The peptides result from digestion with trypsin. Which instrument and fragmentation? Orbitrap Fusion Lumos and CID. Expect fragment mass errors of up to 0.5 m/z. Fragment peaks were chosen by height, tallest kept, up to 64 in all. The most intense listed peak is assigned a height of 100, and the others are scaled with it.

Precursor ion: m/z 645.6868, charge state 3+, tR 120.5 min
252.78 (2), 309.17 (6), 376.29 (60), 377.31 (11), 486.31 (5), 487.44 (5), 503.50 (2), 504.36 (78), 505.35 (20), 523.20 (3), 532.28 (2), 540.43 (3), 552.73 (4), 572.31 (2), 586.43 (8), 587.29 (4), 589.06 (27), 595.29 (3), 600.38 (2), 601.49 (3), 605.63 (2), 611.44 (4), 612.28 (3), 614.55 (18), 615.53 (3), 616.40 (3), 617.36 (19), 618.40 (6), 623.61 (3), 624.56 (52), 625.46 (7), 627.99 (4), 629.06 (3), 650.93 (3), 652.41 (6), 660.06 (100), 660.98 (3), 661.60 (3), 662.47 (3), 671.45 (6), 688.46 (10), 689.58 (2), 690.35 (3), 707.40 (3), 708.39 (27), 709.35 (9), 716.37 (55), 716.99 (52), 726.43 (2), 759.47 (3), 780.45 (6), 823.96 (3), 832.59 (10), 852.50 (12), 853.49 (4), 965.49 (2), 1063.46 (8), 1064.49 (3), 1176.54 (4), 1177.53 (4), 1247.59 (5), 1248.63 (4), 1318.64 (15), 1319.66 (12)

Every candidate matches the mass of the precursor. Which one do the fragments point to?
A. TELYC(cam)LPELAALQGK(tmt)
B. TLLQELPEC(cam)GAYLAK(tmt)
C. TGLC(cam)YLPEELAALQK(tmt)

It's C: TGLC(cam)YLPEELAALQK(tmt). b and y ions matched: 3 for A, 1 for B and 15 for C.

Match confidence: 99%
Fragment matches:
y1+: 376.29
y2+: 504.36
y2++: 252.78
y3+: 617.36
y4+: 688.46
y5+: 759.47
y9++: 614.55
y12++: 832.59
b5+: 595.29
b6+: 708.39
b9+: 1063.46
b9++: 532.28
b10+: 1176.54
b10++: 589.06
b11+: 1247.59
b11++: 624.56
b12+: 1318.64
b12++: 660.06
b13++: 716.37
b14++: 780.45
y2-H2O+: 486.31
y3-NH3+: 600.38
b6-H2O+: 690.35
b9-H2O++: 523.20
b13-H2O++: 707.40
y1+ 13C: 377.31
y2+ 13C: 505.35
y3+ 13C: 618.40
y4+ 13C: 689.58
b6+ 13C: 709.35
b9+ 13C: 1064.49
b10+ 13C: 1177.53
b11+ 13C: 1248.63
b12+ 13C: 1319.66